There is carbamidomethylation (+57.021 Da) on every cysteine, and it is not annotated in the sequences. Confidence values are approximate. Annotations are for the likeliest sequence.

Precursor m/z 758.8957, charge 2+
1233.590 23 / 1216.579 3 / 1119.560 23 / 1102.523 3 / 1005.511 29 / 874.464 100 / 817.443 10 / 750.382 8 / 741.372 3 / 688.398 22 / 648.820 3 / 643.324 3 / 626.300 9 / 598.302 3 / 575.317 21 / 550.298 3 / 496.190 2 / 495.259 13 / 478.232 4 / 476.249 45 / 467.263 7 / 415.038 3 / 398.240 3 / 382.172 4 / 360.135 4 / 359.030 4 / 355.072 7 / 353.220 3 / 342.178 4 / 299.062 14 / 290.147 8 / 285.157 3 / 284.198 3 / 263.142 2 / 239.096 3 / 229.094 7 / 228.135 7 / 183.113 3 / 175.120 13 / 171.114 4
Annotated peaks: b2 = 171.11, y1 = 175.12, internal IN = 228.14, internal NN = 229.09, b3 = 284.20, internal GIN = 285.16, y2 = 290.15, internal INN = 342.18, internal NNM = 360.14, b4 = 398.24, y4 = 476.25, b5-NH3 = 495.26, y5 = 575.32, b6-NH3 = 626.30, b6 = 643.32, y6 = 688.40, parent-NH3^2+ = 750.38, y7 = 817.44, y8 = 874.46, y9 = 1005.51, y10-NH3 = 1102.52, y10 = 1119.56, y11-NH3 = 1216.58, y11 = 1233.59
Leading candidate: LGINNMGELVSVDR
ID confidence: very high
Calculated mass: 1515.7715 Da
Share of listed intensity explained: 84%
Source protein: Leucine-rich repeat neuronal protein 1 (LRRN1, Q6UXK5)
Organism: Homo sapiens
Stretches of unproven order: L1-G2, S11-V12

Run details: The sample was taken from Homo sapiens. Precursor fragmentation: HCD.